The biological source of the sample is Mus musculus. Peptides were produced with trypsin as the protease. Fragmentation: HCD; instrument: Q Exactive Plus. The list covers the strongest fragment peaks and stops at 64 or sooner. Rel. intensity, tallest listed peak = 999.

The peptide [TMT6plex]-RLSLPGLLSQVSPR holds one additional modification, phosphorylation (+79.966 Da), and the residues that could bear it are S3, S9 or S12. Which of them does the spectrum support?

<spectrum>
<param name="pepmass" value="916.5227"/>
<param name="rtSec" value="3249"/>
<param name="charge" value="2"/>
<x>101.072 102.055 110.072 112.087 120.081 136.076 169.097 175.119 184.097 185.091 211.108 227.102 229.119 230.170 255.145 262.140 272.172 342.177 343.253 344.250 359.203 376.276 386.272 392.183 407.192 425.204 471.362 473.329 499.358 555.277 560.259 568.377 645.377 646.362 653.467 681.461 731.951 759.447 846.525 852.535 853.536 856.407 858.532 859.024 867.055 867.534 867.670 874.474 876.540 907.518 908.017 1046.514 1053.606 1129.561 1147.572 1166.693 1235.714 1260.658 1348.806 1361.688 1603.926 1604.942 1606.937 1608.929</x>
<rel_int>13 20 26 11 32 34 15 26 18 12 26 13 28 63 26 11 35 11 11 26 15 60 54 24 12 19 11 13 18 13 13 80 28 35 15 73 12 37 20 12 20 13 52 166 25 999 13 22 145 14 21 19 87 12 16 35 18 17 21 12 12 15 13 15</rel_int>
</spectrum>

Result: site S3, [TMT6plex]-RLS[Phospho]LPGLLSQVSPR. Putting the modification on S3 matches y_10 at 1053.606 and y_11 at 1166.693; putting it on S9 does not. What is seen for y_3 at 359.203, y_10 at 1053.606 and y_11 at 1166.693 fits S3 and does not fit S12.

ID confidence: confident
Peak labels: 867.534 parent-H3PO4++, 1053.606 y_10, 568.377 b_3-H3PO4, 681.461 b_4-H3PO4, 230.170 tag ion, 386.272 b_1, 272.172 y_2, 1166.693 y_11, 255.145 y_2-NH3, 175.119 y_1, 1348.806 y_13-H3PO4, 908.017 parent-NH3++, 1235.714 y_12-H3PO4, 499.358 b_2, 359.203 y_3, 907.518 parent-H2O++, 101.072 imm. Q, 731.951 b_12-H3PO4++, 185.091 SP internal, 342.177 y_3-NH3, 112.087 imm. R-NH3, 471.362 a_2